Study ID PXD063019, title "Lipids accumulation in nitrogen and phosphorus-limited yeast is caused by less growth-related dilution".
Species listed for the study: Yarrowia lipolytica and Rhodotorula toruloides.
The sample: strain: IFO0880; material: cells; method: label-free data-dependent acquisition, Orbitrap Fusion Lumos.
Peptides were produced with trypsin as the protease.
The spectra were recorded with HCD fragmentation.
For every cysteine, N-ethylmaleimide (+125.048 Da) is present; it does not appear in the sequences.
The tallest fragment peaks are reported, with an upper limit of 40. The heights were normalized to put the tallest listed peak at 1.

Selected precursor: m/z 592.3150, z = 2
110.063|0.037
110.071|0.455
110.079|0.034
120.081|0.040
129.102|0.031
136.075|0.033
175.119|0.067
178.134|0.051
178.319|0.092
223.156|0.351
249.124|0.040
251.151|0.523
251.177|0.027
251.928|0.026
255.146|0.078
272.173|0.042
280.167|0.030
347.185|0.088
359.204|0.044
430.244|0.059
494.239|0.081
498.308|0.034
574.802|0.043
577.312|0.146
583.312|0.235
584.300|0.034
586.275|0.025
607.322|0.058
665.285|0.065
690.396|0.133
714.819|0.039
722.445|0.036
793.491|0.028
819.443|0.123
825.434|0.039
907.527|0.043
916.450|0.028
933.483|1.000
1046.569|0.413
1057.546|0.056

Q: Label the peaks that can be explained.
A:
175.12  y1 +R
272.17  y2 +P
359.20  y3 +S
430.24  y4 +A
577.31  y5 +F
690.40  y6 +I
819.44  y7 +E
933.48  y8 +N
1046.57  y9 +L
251.15  b2 +HL
494.24  b4 +NE
607.32  b5 +I
825.43  b7 +FA
255.15  y2-NH3
916.45  y8-NH3
347.19  b3-H2O
223.16  a2
583.31  parent-H2O^2+
110.07  imm(H)
120.08  imm(F)

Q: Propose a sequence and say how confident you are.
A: {"HLNEIFASPR": 0.99}

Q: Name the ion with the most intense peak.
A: m/z 933.483: y8, the last 8 residues (NEIFASPR), charge 1+.

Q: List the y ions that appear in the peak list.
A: y1, y2, y3, y4, y5, y6, y7, y8 and y9.